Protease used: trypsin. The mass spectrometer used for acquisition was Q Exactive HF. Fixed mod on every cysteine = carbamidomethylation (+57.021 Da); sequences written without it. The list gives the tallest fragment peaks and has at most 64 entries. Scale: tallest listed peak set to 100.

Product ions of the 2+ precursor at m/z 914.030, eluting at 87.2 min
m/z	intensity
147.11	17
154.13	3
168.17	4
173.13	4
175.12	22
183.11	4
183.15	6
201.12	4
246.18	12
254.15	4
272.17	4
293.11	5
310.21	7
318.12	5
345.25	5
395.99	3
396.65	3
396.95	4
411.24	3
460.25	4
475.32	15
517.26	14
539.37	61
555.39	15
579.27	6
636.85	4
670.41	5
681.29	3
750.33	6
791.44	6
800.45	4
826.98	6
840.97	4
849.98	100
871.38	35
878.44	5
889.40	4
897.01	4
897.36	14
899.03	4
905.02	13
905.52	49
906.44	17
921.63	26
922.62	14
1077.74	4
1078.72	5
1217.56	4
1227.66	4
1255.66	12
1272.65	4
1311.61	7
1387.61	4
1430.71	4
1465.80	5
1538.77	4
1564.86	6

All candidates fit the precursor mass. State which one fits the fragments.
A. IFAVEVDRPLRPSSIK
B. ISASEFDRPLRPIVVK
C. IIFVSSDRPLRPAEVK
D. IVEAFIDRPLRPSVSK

Answer: B (ISASEFDRPLRPIVVK).

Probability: 0.99
Peak identities:
147.11	y(1)+
246.18	y(2)+
345.25	y(3)+
555.39	y(5)+
921.63	y(8)+
1077.74	y(9)+
539.37	y(9)++
670.41	y(11)++
201.12	b(2)+
272.17	b(3)+
750.33	b(7)+
906.44	b(8)+
1272.65	b(11)+
636.85	b(11)++
791.44	b(14)++
840.97	b(15)++
183.11	b(2)-H2O+
254.15	b(3)-H2O+
889.40	b(8)-NH3+
1255.66	b(11)-NH3+
1465.80	b(13)-NH3+
1564.86	b(14)-NH3+
173.13	a(2)+
878.44	a(8)+
905.02	precursor-H2O++
905.52	precursor-NH3++
310.21	int(PIV)